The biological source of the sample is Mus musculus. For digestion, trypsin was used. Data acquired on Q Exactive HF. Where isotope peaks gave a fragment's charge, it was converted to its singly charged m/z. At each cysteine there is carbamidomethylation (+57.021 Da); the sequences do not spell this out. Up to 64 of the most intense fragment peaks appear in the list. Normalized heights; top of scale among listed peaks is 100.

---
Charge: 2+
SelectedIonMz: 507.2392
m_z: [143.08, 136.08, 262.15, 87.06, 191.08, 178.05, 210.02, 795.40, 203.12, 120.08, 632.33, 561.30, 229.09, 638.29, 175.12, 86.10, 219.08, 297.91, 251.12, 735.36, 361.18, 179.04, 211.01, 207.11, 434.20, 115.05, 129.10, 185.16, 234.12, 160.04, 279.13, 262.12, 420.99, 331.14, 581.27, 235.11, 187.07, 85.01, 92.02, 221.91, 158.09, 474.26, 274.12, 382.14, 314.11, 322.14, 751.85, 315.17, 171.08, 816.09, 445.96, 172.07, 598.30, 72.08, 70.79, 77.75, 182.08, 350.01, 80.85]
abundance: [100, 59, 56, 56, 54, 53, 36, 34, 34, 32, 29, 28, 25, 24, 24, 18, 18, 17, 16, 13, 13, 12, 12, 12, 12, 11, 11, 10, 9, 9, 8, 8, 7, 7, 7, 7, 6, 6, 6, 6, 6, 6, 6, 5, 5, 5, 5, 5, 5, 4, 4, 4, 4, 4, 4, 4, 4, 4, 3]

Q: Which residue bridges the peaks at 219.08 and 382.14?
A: The gap comes to 163.06. The residue that fits is tyrosine (Y), residue mass 163.06.

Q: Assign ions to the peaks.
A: 175.12 (y1 +R) | 361.18 (y3 +GE) | 474.26 (y4 +L) | 561.30 (y5 +S) | 632.33 (y6 +A) | 795.40 (y7 +Y) | 219.08 (b2 +SM) | 382.14 (b3 +Y) | 158.09 (y1-NH3) | 191.08 (a2) | 322.14 (internal YAS) | 86.10 (imm L/I) | 136.08 (imm Y)

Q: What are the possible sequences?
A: SMYASLGER [very high, 99%]

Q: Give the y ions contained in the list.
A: y1, y3, y4, y5, y6 and y7.

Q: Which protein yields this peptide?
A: Ig kappa chain V-V region T1 (P01637), residues 30 to 38 (other genes whose proteins hold it: 7).

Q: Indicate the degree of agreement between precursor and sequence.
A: Expected m/z 507.2397; deviation -0.9 ppm.